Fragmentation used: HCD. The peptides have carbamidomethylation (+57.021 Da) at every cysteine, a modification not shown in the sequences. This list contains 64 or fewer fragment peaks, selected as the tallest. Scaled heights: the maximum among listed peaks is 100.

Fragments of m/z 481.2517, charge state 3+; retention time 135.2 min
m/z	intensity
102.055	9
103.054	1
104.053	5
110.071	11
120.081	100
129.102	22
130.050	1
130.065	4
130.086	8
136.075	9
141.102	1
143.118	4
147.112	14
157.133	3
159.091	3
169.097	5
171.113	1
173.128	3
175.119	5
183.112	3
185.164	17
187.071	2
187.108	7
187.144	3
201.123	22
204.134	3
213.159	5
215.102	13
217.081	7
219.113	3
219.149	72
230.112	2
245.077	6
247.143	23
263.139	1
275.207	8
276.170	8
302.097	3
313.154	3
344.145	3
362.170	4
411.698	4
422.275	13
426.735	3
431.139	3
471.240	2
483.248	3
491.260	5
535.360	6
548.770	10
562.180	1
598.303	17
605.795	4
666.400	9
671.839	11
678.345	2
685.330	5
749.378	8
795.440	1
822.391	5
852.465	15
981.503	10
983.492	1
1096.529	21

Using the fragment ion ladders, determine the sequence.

Precursor (3+) at m/z 481.2517: neutral mass 1440.733 Da.

y series (read from the C-terminus; start 19.018, water plus a proton):
y1 147.112: +128.094 = K
y2 275.207: +128.095 = K
y3 422.275: +147.068 = F
y4 535.360: +113.085 = L/I
y5 666.400: +131.040 = M
y6 795.440: +129.040 = E
y7 852.465: +57.025 = G
y8 981.503: +129.038 = E
y9 1096.529: +115.026 = D
From the last y ion to the intact peptide (MH+): 345.21 = a gap that this step does not resolve

So far the sequence reads {345.21}DEGEMLFKK, with masses in place of the unread parts. Any L could be I.

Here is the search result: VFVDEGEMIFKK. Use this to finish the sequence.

345.21 Da is VFV, whose residues add up to 345.205.
The peptide's calculated mass is 1440.732 Da.

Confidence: 99%
Fragment annotation:
m/z 147.112: y1
m/z 275.207: y2
m/z 422.275: y3
m/z 535.360: y4
m/z 666.400: y5
m/z 795.440: y6
m/z 852.465: y7
m/z 426.735: y7^2+
m/z 981.503: y8
m/z 491.260: y8^2+
m/z 1096.529: y9
m/z 548.770: y9^2+
m/z 598.303: y10^2+
m/z 671.839: y11^2+
m/z 247.143: b2
m/z 129.102: y1-H2O
m/z 130.086: y1-NH3
m/z 219.149: a2
m/z 187.071: internal-EG
m/z 187.108: internal-VD-CO
m/z 215.102: internal-VD
m/z 217.081: internal-DE-CO
m/z 245.077: internal-DE
m/z 276.170: internal-FK
m/z 302.097: internal-DEG
m/z 344.145: internal-VDE
m/z 362.170: internal-FVD
m/z 431.139: internal-DEGE
m/z 102.055: imm(E)
m/z 104.053: imm(M)
m/z 120.081: imm(F)